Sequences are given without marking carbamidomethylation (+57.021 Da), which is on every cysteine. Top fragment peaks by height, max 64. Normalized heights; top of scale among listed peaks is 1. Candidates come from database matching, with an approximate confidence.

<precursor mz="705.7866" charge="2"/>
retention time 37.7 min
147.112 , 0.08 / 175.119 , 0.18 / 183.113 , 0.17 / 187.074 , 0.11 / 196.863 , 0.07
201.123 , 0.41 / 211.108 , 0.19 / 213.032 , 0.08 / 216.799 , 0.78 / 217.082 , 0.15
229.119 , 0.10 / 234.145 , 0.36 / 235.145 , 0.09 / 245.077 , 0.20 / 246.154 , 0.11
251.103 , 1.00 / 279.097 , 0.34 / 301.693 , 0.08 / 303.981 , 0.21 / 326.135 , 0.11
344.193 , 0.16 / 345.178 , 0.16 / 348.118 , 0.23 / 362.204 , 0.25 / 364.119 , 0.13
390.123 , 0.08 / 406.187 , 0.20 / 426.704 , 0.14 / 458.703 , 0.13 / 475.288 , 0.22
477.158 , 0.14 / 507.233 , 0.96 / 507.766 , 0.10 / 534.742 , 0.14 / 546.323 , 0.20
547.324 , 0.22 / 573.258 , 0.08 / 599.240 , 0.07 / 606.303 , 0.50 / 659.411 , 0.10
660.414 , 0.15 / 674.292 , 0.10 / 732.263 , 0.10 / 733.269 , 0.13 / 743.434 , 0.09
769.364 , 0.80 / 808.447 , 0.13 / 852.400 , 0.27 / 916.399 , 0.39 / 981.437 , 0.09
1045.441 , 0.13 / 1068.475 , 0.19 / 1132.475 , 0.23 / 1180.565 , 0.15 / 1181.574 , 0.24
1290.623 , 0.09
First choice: DYSEM(ox)YVTCAR, near certain
Modified residues: oxidation on M5
Monoisotopic mass: 1409.5592 Da
Precursor mass error: -0.4 ppm
Explained intensity: 56%
Bond coverage: 9 of 10
Precursor neutral mass: 1409.559 Da
Order not fixed by the main ion series: D1-Y2
Interpreted peaks: 175.119 (y1) | 183.113 (VT-H2O internal) | 201.123 (VT internal) | 217.082 (SE internal) | 246.154 (y2) | 251.103 (a2) | 279.097 (b2) | 348.118 (b3-H2O) | 364.119 (SEM(ox) internal) | 406.187 (y3) | 426.704 (y7-CH4SO^2) | 458.703 (y7^2) | 477.158 (b4-H2O) | 507.233 (y4) | 606.303 (y5) | 769.364 (y6) | 852.400 (y7-CH4SO) | 916.399 (y7) | 981.437 (y8-CH4SO) | 1045.441 (y8) | 1068.475 (y9-CH4SO) | 1132.475 (y9)

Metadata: Source species: Bos taurus. Tissue homogenised with beads, protein extracted and digested with the PreOmics iST kit; peptides in 3% acetonitrile/0.1% formic acid analysed by label-free nanoLC-MS/MS on an M-Class UPLC coupled to a Q Exactive HF-X; MaxQuant/Andromeda search. Proteolysis: trypsin. Ions fragmented via HCD.